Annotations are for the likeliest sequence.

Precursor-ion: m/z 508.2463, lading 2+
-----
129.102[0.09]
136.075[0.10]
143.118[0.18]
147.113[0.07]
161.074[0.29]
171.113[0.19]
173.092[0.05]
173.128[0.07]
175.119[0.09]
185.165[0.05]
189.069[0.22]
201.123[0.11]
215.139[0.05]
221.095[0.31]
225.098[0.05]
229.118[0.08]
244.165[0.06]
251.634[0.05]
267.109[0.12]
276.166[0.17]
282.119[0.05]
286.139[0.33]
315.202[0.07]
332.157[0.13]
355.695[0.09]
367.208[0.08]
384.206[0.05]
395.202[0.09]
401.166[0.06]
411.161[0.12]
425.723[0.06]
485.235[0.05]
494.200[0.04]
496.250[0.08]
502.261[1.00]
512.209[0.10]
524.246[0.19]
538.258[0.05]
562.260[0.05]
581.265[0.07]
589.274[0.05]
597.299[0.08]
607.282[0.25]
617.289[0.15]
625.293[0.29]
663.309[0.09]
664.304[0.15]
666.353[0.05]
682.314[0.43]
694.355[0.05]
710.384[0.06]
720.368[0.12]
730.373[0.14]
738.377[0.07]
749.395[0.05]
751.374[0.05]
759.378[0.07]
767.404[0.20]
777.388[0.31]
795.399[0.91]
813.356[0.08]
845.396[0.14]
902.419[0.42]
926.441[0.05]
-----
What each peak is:
* 795.40 = b8
* 221.10 = y2
* 777.39 = b8-H2O
* 625.29 = b6
* 607.28 = b6-H2O
* 767.40 = a8
* 524.25 = b5
* 171.11 = b2
* 143.12 = a2
* 411.16 = int. GSHE
* 720.37 = b7-H2O
* 395.20 = b4
* 496.25 = a5
* 597.30 = a6
* 367.21 = a4
* 738.38 = b7
* 710.38 = a7
* 926.44 = b9
* 282.12 = int. GSH
Candidate peptides:
- IGSHETLGMA (confidence 0.99)
PTMs: none | Mass error: -2.3 ppm | Share of listed intensity explained: 38% | Backbone bonds with an ion: 7 of 9 | Cleavage: one end was not made by the enzyme | Stretches of unproven order: I1-G2, S3-H4

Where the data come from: The origin of the sample is Marchantia polymorpha. Digestion: trypsin. MS2 spectra: HCD, acquired on Orbitrap Exploris 480.